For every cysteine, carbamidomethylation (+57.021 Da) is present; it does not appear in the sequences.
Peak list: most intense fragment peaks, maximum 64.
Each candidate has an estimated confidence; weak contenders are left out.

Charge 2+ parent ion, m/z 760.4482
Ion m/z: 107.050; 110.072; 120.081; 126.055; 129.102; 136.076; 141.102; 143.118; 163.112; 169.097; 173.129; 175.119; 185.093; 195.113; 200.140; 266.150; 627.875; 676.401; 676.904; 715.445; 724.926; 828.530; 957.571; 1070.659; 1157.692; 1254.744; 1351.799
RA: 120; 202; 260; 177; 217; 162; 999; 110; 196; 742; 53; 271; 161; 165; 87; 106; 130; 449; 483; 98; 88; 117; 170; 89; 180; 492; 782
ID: APPPSIELTNLLVR
How sure: near certain
Elemental formula: C69H118N18O20
Error: +3.2 ppm
Share of listed intensity explained: 78%
Bonds covered: 9 of 13
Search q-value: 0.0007
Observed mass: 1518.882 Da
Specificity: one end was not made by the enzyme
Order not fixed by the main ion series: T9-V13
Peak annotations:
* 141.102 = a2
* 169.097 = b2
* 175.119 = y1
* 185.093 = PS internal
* 195.113 = PP internal
* 266.150 = b3
* 627.875 = y11++
* 676.401 = y12++
* 676.904 = y12++ isotope
* 715.445 = y6
* 724.926 = y13++
* 828.530 = y7
* 957.571 = y8
* 1070.659 = y9
* 1157.692 = y10
* 1254.744 = y11
* 1351.799 = y12

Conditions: The sample derives from Equus caballus. Experimental condition: material: synovial fluid; extract: native (no depletion). The enzyme used for digestion was trypsin. The spectra were recorded on Q Exactive.